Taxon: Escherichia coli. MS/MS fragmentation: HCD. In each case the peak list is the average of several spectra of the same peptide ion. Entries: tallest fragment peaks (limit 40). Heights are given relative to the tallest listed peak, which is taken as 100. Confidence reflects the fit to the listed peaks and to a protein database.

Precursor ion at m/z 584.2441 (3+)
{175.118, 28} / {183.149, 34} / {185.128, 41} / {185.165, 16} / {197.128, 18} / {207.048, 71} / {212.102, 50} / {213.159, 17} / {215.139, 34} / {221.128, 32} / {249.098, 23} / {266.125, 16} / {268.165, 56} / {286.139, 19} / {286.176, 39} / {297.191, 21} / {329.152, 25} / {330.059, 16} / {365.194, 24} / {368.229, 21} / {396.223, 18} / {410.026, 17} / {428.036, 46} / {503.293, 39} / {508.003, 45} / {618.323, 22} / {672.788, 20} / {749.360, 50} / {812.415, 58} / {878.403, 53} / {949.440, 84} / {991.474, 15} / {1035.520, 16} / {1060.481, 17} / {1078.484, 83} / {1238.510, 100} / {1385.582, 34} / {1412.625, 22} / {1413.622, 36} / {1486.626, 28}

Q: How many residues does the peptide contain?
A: Length: 14 residues.

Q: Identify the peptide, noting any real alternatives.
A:
1. ALT[Phospho]FC[Carbamidomethyl]EAEMDNLTR - near certain

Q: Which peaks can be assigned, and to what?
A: y10 = 1238.510 | y8 = 949.440 | y9 = 1078.484 | b3-H3PO4 = 268.165 | y7 = 878.403 | y6 = 749.360 | b2 = 185.128 | y4 = 503.293 | int LT = 215.139 | y11 = 1385.582 | y1 = 175.118 | y5 = 618.323 | int LT-H2O = 197.128 | y9-H2O = 1060.481